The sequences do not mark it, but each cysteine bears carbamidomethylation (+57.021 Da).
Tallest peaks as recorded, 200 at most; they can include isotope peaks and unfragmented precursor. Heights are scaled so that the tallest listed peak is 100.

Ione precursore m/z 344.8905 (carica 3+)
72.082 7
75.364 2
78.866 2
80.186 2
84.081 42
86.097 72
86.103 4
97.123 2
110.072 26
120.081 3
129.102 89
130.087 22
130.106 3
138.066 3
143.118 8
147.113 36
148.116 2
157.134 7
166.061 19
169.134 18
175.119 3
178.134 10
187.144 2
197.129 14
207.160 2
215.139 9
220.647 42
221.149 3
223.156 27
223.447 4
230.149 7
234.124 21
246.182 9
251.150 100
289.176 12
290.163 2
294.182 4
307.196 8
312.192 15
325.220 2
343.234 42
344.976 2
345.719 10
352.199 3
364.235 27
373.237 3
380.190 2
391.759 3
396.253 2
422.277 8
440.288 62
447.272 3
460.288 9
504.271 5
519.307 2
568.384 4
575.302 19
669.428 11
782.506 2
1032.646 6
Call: LHLTKPPVK (99%)
PTMs: none
Intensity explained: 80%
Bonds covered: 8 of 8
Species: Verticillium dahliae
Annotated peaks: {"147.113": "y1 +K", "246.182": "y2 +V", "343.234": "y3 +P", "440.288": "y4 +P", "220.647": "y4^2", "568.384": "y5 +K", "669.428": "y6 +T", "782.506": "y7 +L", "391.759": "y7^2", "460.288": "y8^2 +H", "307.196": "y8^3", "251.150": "b2 +LH", "364.235": "b3 +L", "129.102": "y1-18", "130.087": "y1-17", "422.277": "y4-18", "447.272": "b4-18", "223.156": "a2", "169.134": "internal PV-28", "187.144": "internal LT-28", "197.129": "internal PV", "215.139": "internal LT", "230.149": "internal TK", "294.182": "internal PPV", "352.199": "internal HLT", "72.082": "imm(V)", "84.081": "imm(K-17)", "86.097": "imm(L/I)", "110.072": "imm(H)", "130.106": "y1-18 13C", "148.116": "y1 13C", "221.149": "y4^2 13C"}

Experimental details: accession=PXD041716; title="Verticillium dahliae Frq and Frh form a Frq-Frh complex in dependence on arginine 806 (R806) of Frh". Taxon: Verticillium dahliae JR2. Conditions of this sample: strain: JR2; material: mycelium; medium: simulated xylem medium; time: 2 days; extract: GFP pull-down eluate. Protein cleavage by trypsin. Mass spectrometer: Q Exactive HF. Processing: isotope clusters collapsed and converted to charge 1; other peaks left as measured.